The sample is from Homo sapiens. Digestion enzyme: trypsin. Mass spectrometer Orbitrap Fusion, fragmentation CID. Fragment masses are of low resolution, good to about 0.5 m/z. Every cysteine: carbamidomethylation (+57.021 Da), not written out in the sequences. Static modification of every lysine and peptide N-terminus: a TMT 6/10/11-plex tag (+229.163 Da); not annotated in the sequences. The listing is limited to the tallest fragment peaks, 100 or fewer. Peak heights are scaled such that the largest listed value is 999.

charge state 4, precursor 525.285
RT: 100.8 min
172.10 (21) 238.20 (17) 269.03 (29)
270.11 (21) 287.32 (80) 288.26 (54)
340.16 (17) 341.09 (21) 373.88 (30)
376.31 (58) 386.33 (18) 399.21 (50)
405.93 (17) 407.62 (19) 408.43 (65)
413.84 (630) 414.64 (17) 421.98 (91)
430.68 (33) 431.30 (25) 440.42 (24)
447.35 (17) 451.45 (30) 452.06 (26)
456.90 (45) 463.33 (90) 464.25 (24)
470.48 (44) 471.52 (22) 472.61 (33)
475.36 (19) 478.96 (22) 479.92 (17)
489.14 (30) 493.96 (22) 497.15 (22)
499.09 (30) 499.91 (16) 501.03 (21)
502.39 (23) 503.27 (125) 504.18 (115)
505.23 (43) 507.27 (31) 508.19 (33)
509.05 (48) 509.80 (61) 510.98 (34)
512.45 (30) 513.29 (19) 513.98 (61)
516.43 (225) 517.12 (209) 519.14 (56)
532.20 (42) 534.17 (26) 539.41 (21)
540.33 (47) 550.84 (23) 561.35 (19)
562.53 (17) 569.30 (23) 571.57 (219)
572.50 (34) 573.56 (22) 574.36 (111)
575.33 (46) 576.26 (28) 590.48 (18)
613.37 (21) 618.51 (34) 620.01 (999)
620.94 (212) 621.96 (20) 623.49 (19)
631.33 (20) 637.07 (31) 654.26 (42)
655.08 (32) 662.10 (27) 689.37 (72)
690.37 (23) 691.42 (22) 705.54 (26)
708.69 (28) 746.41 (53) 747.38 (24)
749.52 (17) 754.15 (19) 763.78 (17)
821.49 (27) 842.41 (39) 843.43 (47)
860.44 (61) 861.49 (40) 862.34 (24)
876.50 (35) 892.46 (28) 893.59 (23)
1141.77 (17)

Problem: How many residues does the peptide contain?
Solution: The peptide is 15 residues long.

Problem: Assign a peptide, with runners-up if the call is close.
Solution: CLADGNPPPHFSISK - 0.99

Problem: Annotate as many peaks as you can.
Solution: 620.01 (y9 2+); 413.84 (y9 3+); 571.57 (y8 2+); 503.27 (b2); 574.36 (b3); 463.33 (y2); 689.37 (b4); 860.44 (b6); 376.31 (y1); 746.41 (b5); 843.43 (b6-NH3); 575.33 (b3 iso1); 861.49 (b6 iso1); 842.41 (b6-H2O); 705.54 (y11 2+); 747.38 (b5 iso1); 464.25 (y2 iso1); 690.37 (b4 iso1)

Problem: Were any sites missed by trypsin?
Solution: None were missed.

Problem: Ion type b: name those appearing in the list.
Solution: b2, b3, b4, b5 and b6.